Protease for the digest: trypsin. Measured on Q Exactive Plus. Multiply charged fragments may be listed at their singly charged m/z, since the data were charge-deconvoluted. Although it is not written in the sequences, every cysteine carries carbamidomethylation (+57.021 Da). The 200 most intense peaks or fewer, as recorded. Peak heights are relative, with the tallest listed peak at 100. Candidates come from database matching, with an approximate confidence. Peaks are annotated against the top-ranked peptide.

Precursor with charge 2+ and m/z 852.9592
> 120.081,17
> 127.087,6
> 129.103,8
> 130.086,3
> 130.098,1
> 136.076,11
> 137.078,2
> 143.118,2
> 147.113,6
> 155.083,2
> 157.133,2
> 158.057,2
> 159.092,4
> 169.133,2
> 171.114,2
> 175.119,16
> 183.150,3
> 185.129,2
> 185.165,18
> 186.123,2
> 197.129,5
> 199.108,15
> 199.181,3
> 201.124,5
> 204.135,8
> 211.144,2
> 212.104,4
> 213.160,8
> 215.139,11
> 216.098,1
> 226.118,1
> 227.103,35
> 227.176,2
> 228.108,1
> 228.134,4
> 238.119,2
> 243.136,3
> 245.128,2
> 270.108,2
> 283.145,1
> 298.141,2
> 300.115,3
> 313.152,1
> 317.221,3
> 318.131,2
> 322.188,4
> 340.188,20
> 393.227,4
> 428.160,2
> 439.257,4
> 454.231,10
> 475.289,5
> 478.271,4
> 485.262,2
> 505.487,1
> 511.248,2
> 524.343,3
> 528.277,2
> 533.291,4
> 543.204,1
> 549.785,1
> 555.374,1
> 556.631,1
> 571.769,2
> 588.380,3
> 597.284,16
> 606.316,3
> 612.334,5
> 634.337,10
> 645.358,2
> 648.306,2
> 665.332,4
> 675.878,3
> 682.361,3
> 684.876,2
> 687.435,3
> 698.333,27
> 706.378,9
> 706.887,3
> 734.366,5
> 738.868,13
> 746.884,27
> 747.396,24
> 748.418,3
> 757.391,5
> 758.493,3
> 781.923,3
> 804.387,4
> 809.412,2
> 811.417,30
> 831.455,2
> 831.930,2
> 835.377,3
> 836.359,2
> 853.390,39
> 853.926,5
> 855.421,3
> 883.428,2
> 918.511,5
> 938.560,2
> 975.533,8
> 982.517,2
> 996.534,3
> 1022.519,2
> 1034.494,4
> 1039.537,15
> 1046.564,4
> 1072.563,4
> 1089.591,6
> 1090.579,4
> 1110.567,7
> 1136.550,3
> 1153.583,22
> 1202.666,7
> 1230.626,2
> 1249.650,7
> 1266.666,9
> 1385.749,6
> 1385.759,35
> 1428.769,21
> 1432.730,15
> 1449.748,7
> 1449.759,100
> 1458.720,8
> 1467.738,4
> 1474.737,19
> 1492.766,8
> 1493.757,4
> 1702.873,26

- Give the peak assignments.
  y1 175.119; y2 322.188; y3 393.227; y5 597.284; y6 698.333; y7 811.417; y8 982.517; y9 1039.537; y10 1153.583; y11 1266.666; y13 1492.766; y13 2+ 746.884; b2 213.160; b4 439.257; y6-CH4SO 634.337; y9-NH3 1022.519; y10-CH4SO 1089.591; y10-NH3 1136.550; y11-CH4SO 1202.666; y11-NH3 1249.650; y13-CH4SO 1428.769; b7-NH3 706.378; b14-NH3 2+ 757.391; a2 185.165; int(LPE) 340.188; int(PELN) 454.231; Imm-F 120.081; y13 iso1 1493.757

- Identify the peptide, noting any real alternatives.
  VLPELNGK[Carbamyl]LTGM[Oxidation]AFR [strong, 90%]

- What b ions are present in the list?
  b2 and b4.